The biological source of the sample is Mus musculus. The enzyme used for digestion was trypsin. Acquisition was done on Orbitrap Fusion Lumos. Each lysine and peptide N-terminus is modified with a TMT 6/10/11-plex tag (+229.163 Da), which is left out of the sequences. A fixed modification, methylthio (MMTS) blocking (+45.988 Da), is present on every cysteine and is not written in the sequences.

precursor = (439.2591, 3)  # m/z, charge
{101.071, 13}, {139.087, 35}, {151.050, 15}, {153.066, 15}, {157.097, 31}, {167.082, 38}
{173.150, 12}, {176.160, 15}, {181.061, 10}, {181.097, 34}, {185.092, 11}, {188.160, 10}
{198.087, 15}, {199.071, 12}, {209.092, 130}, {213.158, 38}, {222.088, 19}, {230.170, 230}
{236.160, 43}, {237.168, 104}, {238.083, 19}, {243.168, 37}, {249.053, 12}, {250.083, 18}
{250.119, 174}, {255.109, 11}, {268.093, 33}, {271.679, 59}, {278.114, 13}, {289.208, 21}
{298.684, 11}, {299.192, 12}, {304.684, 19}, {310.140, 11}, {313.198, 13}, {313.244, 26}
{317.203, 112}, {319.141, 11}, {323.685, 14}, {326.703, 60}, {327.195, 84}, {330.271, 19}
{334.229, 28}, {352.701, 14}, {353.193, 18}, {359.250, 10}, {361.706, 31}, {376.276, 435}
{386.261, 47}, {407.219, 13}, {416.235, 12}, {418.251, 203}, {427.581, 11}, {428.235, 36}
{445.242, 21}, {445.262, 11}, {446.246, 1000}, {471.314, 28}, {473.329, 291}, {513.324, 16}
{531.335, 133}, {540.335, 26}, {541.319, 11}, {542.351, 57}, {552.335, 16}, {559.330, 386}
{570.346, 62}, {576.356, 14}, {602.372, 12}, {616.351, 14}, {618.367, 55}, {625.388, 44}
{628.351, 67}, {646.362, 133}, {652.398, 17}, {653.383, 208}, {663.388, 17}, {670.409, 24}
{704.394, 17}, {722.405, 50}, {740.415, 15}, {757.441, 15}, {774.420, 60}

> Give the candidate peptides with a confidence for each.
SELSQS[Dehydrated]PK [fairly high, 90%]

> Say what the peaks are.
imm. Q	101.07
internal S[Dehydrated]P-CO	139.09
internal S[Dehydrated]P	167.08
internal QS[Dehydrated]	198.09
cleaved tag	230.17
y(2)(2+)	237.17
y(3)(2+)	271.68
a(1)	289.21
b(1)	317.20
y(4)-H2O(2+)	326.70
y(4)-NH3(2+)	327.20
y(1)-NH3	359.25
y(1)	376.28
a(2)	418.25
b(2)-H2O	428.24
b(2)	446.25
y(2)	473.33
a(3)	531.34
b(3)-H2O	541.32
y(3)	542.35
b(3)	559.33
a(4)	618.37
b(4)-H2O	628.35
b(4)	646.36
y(4)-H2O	652.40
y(4)-NH3	653.38
y(4)	670.41
y(5)-NH3	740.42
y(5)	757.44
b(5)	774.42

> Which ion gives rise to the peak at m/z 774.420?
m/z 774.420 is identified as b(5), representing the first 5 residues (SELSQ), charge 1+.

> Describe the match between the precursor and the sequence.
By calculation the m/z is 439.2589, which means an error of +0.4 ppm.

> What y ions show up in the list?
y1, y2, y3, y4 and y5.